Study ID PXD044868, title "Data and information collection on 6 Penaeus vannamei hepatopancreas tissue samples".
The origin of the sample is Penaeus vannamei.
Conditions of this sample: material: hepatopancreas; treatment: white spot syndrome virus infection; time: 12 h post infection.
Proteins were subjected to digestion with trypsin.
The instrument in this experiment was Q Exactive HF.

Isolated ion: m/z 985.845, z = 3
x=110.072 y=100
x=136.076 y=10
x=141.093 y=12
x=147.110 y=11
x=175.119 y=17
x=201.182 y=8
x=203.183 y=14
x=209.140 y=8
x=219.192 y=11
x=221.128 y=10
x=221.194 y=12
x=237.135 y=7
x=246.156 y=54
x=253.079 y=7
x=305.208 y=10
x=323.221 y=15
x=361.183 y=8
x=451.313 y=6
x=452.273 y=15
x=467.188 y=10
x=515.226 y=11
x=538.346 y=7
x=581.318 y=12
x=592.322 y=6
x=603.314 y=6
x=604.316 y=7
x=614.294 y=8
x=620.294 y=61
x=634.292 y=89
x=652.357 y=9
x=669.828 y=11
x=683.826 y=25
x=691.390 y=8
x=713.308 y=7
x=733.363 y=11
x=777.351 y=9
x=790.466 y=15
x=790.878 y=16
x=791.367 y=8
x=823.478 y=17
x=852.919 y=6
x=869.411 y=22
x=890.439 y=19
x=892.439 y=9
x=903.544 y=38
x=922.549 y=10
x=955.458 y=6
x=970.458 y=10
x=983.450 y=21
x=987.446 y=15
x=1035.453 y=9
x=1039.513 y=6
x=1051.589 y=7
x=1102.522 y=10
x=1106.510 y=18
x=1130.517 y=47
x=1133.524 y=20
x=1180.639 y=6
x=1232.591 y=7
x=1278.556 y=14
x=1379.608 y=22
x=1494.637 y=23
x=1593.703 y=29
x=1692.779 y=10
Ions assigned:
175.12: y1 +R
538.35: y4 +HLL
823.48: y7 +GVE
922.55: y8 +V
1051.59: y9 +E
1180.64: y10 +E
603.31: b8++
852.92: b13++
110.07: Imm-H
Candidate: [iTRAQ8plex]-TFEHVASEIGAEEAEEVGVEHLLR
P(correct): 0.90
Modifications: an iTRAQ 8-plex tag on the N-terminus
Chemical formula: C122[13C]7H203N34[15N]O44
Calculated mass: 2954.4928 Da
Bonds covered: 8 of 23